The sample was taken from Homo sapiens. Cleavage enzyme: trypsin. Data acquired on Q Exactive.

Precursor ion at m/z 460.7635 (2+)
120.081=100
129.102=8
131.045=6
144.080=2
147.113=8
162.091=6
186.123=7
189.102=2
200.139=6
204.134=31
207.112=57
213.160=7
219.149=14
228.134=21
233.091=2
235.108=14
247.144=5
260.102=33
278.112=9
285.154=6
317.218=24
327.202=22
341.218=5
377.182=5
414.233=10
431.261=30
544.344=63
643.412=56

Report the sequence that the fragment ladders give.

Precursor m/z 460.7635 at 2+ works out to 919.512 Da neutral mass.

y ladder from the C-terminus, baseline water + proton = 19.018:
y1 147.113: +128.095 = K
y2 204.134: +57.021 = G
y3 317.218: +113.084 = L/I
y4 431.261: +114.043 = N
y5 544.344: +113.083 = L/I
y6 643.412: +99.068 = V
How far from the last y ion to MH+? 277.11 = perhaps N + Y (order unknown)

b series, N-terminal residue first, counted from a proton (1.007):
b1 131.045: +130.038 = S with the terminal +43.01
b2 278.112: +147.067 = F
b3 377.182: +99.070 = V

With a calculated mass of 919.513 Da, [Carbamyl]-SFVLNLGK is the matched peptide. Note that the steps do not separate L from I.

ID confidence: 90%
Assignments: immonium F = 120.081, y5 = 544.344, y6 = 643.412, b2-H2O = 260.102, y2 = 204.134, y4 = 431.261, y3 = 317.218, int VLN = 327.202, int LN = 228.134, int FV-CO = 219.149, y4-NH3 = 414.233, b2 = 278.112, y1-H2O = 129.102, y1 = 147.113, y2-H2O = 186.123, int VL = 213.160, int LN-CO = 200.139, b1 = 131.045, int NLG = 285.154, b3 = 377.182, int FV = 247.144, int LNL = 341.218